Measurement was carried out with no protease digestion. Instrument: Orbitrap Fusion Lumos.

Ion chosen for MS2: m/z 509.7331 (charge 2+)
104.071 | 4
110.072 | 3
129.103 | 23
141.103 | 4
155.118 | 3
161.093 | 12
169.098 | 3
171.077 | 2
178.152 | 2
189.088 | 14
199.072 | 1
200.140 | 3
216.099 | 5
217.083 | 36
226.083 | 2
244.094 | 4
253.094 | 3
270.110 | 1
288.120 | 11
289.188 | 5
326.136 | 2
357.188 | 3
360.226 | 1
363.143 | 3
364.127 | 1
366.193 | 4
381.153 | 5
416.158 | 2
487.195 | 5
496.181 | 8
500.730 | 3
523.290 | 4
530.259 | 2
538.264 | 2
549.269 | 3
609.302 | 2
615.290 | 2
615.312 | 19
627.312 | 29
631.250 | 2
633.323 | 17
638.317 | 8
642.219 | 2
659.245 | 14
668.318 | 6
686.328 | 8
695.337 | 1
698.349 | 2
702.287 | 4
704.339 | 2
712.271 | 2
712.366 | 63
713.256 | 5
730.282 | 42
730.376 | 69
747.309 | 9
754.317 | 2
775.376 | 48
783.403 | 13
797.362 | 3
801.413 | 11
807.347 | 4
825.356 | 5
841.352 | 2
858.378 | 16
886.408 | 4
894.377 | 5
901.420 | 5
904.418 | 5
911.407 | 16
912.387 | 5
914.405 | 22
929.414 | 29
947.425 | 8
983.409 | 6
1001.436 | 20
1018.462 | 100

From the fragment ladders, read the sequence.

From precursor m/z 509.7331 and charge 2+, the neutral mass comes to 1017.452 Da.

The y-ion series, read from the C-terminus, with a start of 19.018 (water plus a proton):
y2 161.093: +142.075 = tentatively A + A
y3 289.188: +128.095 = K
y4 360.226: +71.038 = A
y5 523.290: +163.064 = Y
y6 638.317: +115.027 = D
y7 775.376: +137.059 = H
y8 904.418: +129.042 = E
Intact peptide (MH+) less the final y ion: 114.04 = N

b series, N-terminal end first, starting from the mass of a proton (1.007):
b2 244.094: +243.087 = a gap consistent with D + Q, or E + N, or G + W
b3 381.153: +137.059 = H
b4 496.181: +115.028 = D
b5 659.245: +163.064 = Y
b6 730.282: +71.037 = A
b7 858.378: +128.096 = K
b8 929.414: +71.036 = A
The last b ion falls 71.03 short of MH+ minus water, which corresponds to A

Peptide match NEHDYAKAA; calc. mass 1017.452 Da.

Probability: 99%
Peak identities:
110.072  Imm-H
161.093  y2
216.099  a2
226.083  b2-H2O
244.094  b2
289.188  y3
360.226  y4
363.143  b3-H2O
364.127  b3-NH3
381.153  b3
416.158  HDY internal
487.195  HDYA internal
496.181  b4
500.730  precursor-H2O^2+
523.290  y5
631.250  a5
638.317  y6
642.219  b5-NH3
659.245  b5
702.287  a6
712.271  b6-H2O
713.256  b6-NH3
730.282  b6
775.376  y7
841.352  b7-NH3
858.378  b7
886.408  y8-H2O
901.420  a8
904.418  y8
911.407  b8-H2O
912.387  b8-NH3
929.414  b8
1018.462  precursor